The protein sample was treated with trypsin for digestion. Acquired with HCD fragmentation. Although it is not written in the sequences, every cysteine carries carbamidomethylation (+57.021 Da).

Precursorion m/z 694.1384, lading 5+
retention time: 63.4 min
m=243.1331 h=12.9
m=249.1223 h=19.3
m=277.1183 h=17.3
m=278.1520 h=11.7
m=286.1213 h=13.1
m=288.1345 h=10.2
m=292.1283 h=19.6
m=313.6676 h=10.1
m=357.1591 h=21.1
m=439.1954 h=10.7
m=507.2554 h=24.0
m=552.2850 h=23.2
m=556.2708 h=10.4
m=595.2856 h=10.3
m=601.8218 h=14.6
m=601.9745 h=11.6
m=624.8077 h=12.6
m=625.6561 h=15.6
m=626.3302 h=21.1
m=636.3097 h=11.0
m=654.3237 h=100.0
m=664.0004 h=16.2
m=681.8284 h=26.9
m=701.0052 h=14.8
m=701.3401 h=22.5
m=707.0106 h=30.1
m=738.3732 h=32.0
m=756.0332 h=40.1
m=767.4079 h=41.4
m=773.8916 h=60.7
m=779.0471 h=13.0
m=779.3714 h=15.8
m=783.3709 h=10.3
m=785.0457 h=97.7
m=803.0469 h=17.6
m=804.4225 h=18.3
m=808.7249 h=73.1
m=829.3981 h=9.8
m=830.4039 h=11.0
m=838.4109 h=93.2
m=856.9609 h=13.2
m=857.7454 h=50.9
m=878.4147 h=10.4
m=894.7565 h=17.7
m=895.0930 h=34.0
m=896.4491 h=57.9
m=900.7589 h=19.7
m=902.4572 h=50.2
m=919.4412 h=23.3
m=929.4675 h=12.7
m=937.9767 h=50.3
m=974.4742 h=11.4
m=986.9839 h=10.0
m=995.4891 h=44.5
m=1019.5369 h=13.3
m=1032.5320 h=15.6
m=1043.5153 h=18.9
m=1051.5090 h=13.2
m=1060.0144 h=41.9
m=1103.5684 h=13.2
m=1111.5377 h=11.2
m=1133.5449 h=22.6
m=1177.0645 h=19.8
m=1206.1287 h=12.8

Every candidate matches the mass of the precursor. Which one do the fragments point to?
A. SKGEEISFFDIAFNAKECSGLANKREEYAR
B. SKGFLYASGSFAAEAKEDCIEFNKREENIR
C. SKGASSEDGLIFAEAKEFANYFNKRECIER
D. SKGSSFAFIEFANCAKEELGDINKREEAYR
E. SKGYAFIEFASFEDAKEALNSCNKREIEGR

Answer: E, SKGYAFIEFASFEDAKEALNSCNKREIEGR. Totals of matched b and y ions: 1 for A, 2 for B, 1 for C, 2 for D and 25 for E.

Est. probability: 0.99
Assigned peaks: [(243.1331, "IE internal"), (249.1223, "EF-CO internal"), (277.1183, "EF internal"), (292.1283, "GYA internal"), (439.1954, "GYAF internal"), (507.2554, "b5"), (601.9745, "y15³⁺"), (624.8077, "y10²⁺"), (625.6561, "y16³⁺"), (626.3302, "a6"), (636.3097, "b6-H2O"), (654.3237, "b6"), (664.0004, "y17³⁺"), (681.8284, "y11²⁺"), (707.0106, "y18³⁺"), (738.3732, "y12²⁺"), (756.0332, "y19³⁺"), (767.4079, "b7"), (773.8916, "y13²⁺"), (785.0457, "y20³⁺"), (808.7249, "y21³⁺"), (829.3981, "y14-H2O²⁺"), (838.4109, "y14²⁺"), (857.7454, "y22³⁺"), (896.4491, "b8"), (900.7589, "y23³⁺"), (902.4572, "y15²⁺"), (929.4675, "y16-NH3²⁺"), (937.9767, "y16²⁺"), (986.9839, "y17-NH3²⁺"), (995.4891, "y17²⁺"), (1043.5153, "b9"), (1060.0144, "y18²⁺"), (1133.5449, "y19²⁺"), (1177.0645, "y20²⁺")]